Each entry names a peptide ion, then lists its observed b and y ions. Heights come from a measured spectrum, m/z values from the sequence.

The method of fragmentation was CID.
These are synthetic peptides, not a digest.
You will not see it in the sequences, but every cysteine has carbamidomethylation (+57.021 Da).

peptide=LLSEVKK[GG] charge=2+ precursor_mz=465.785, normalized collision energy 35
227.175 29 b2
261.156 4 y1
314.207 3 b3
352.701 4 y5(2+)
389.251 5 y2
409.243 11 y6(2+)
443.250 4 b4
488.319 10 y3
542.318 3 b5
617.362 6 y4
670.413 2 b6
704.394 100 y5
817.478 3 y6

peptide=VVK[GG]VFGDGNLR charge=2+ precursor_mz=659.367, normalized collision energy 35
288.203 2 y2
389.696 1 y7(2+)
402.246 2 y3
439.230 1 y8(2+)
441.282 40 b3
459.267 17 y4
540.350 30 b4
560.299 100 y9(2+)
574.294 14 y5
609.833 11 y10(2+)
631.316 53 y6
687.419 19 b5
744.440 4 b6
778.384 78 y7
859.467 9 b7
877.453 72 y8
916.489 1 b8
1030.532 3 b9
1119.591 9 y9
1143.616 4 b10

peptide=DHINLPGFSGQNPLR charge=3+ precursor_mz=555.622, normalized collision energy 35
175.119 6 y1
183.592 2 b3(2+)
250.153 1 y4(2+)
253.093 6 b2
288.203 7 y2
314.182 8 y5(2+)
342.693 14 y6(2+)
345.682 8 b6(2+)
366.177 4 b3
374.193 9 b7(2+)
385.256 76 y3
386.209 55 y7(2+)
447.727 92 b8(2+)
459.743 19 y8(2+)
480.220 7 b4
488.254 9 y9(2+)
491.243 100 b9(2+)
499.299 73 y4
519.754 15 b10(2+)
536.780 51 y10(2+)
583.783 18 b11(2+)
593.304 99 b5
627.357 38 y5
640.805 76 b12(2+)
650.344 12 y12(2+)
684.379 74 y6
689.331 9 b13(2+)
690.357 7 b6
706.886 2 y13(2+)
745.873 21 b14(2+)
747.378 48 b7
771.411 84 y7
894.447 44 b8
918.479 4 y8
975.501 6 y9
981.479 12 b9
1038.500 2 b10